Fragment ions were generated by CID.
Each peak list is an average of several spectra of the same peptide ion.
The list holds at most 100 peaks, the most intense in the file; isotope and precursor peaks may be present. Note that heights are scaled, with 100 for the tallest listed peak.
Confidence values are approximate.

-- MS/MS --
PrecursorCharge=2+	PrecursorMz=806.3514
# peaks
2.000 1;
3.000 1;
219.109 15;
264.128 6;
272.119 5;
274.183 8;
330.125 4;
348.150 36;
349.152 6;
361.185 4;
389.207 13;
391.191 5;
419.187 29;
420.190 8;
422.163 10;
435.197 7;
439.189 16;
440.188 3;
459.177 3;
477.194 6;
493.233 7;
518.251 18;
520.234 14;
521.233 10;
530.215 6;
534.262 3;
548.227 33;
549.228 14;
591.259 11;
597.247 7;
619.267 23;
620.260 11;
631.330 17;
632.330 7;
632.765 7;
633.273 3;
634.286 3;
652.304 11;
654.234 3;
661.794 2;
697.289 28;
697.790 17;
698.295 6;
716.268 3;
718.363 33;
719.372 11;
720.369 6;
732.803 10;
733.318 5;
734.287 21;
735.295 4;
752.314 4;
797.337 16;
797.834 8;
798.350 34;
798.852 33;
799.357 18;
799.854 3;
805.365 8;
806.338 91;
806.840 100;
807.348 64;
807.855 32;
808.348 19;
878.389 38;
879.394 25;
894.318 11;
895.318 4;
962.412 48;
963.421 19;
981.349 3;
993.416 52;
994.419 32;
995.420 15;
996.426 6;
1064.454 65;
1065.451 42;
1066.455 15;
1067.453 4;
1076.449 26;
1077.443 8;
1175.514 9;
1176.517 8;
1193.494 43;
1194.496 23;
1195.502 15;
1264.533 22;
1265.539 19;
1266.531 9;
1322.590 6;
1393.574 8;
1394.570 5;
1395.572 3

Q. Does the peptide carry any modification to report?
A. Yes, record carbamidomethylation on C8.

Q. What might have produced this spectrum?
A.
- FAEAEADC(+57.02)SLEDVR, confident

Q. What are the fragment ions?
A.
* 274.183 = y2
* 389.207 = y3
* 518.251 = y4
* 631.330 = y5
* 718.363 = y6
* 878.389 = y7
* 993.416 = y8
* 1064.454 = y9
* 1193.494 = y10
* 597.247 = y10(2+)
* 1264.533 = y11
* 632.765 = y11(2+)
* 1393.574 = y12
* 697.289 = y12(2+)
* 732.803 = y13(2+)
* 219.109 = b2
* 348.150 = b3
* 419.187 = b4
* 548.227 = b5
* 619.267 = b6
* 734.287 = b7
* 894.318 = b8
* 981.349 = b9
* 530.215 = b5-18
* 391.191 = a4
* 520.234 = a5
* 797.337 = p-18(2+)
* 806.338 = p(2+)
* 272.119 = internal AEA
* 330.125 = internal EAE
* 349.152 = b3 iso1
* 420.190 = b4 iso1
* 521.233 = a5 iso1
* 549.228 = b5 iso1
* 620.260 = b6 iso1
* 632.330 = y5 iso1
* 633.273 = y11(2+) iso1
* 697.790 = y12(2+) iso1
* 698.295 = y12(2+) iso2
* 719.372 = y6 iso1
* 720.369 = y6 iso2
* 735.295 = b7 iso1
* 797.834 = p-18(2+) iso1
* 806.840 = p(2+) iso1
* 807.348 = p(2+) iso2
* 807.855 = p(2+) iso3
* 879.394 = y7 iso1
* 895.318 = b8 iso1
* 994.419 = y8 iso1
* 995.420 = y8 iso2
* 996.426 = y8 iso3
* 1065.451 = y9 iso1
* 1066.455 = y9 iso2
* 1067.453 = y9 iso3
* 1194.496 = y10 iso1
* 1195.502 = y10 iso2
* 1265.539 = y11 iso1
* 1266.531 = y11 iso2
* 1394.570 = y12 iso1
* 1395.572 = y12 iso2

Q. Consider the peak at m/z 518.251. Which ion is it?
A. The ion at m/z 518.251 is y4, corresponding to the last 4 residues (EDVR), charge 1+.

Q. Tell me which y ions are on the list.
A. y2, y3, y4, y5, y6, y7, y8, y9, y10, y11, y12 and y13.

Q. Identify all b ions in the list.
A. b2, b3, b4, b5, b6, b7, b8 and b9.